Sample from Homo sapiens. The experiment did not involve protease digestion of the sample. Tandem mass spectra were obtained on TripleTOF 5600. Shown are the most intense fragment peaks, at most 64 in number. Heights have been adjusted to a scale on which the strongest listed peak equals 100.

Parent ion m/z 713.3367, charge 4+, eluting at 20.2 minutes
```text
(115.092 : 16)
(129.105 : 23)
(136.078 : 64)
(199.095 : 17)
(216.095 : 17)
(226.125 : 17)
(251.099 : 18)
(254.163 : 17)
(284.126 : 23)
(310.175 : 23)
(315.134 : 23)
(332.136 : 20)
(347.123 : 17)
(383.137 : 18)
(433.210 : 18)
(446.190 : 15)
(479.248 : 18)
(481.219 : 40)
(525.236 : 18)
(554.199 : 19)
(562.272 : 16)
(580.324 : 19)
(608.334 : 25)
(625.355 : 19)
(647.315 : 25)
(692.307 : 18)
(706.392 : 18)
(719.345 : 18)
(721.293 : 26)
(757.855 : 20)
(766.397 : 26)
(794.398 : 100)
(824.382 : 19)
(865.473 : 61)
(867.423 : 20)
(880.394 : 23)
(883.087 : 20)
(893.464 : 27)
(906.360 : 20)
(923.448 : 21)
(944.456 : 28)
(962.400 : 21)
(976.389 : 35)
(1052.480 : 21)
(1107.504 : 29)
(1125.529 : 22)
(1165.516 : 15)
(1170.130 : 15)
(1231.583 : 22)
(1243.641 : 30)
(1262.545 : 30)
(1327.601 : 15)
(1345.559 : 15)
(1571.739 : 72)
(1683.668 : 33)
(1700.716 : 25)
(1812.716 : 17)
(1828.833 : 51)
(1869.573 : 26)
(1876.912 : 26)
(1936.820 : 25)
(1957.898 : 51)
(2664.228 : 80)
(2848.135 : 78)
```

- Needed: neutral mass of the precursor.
  2849.318 Da, from (m/z − 1.00728) × 4.

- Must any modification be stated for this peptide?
  Modifications to report: none.

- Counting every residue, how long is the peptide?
  Residues: 23.

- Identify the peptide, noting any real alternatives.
  GEPRAPWVEQEGPEYWDRETQKY
Confidence: 99%

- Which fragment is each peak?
  y2 at 310.18; y8 at 1125.53; y11++ at 757.86; y12 at 1571.74; y13 at 1700.72; y14 at 1828.83; y15 at 1957.90; y21 at 2664.23; b3 at 284.13; b6 at 608.33; b7 at 794.40; b8 at 893.46; y8-H2O at 1107.50; y13-NH3 at 1683.67; b11-NH3 at 1262.55; a6 at 580.32; a7 at 766.40; a8 at 865.47; internal QEG at 315.13; Imm-Y at 136.08

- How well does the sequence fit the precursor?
  Expected m/z 713.3334; deviation +4.6 ppm.

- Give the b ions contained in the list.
  b3, b6, b7 and b8.

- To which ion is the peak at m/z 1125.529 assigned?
  mz=1125.529; ion=y8; description=the last 8 residues (WDRETQKY), charge 1+